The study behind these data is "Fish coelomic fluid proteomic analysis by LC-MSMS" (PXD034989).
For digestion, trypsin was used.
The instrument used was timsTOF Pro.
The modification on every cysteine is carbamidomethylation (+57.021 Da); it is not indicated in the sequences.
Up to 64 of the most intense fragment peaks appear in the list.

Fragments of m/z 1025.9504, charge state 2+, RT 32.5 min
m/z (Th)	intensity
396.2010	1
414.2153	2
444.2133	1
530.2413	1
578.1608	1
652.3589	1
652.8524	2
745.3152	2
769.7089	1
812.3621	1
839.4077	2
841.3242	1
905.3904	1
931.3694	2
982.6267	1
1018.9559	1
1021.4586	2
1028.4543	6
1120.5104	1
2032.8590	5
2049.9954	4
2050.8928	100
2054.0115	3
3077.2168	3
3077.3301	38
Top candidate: CPAISTDGEVTASGNTEEGR - low, 60%
Explained peaks:
y10	1021.4586
y11 +V	1120.5104
b7	745.3152
b9 +GE	931.3694
precursor	2050.8928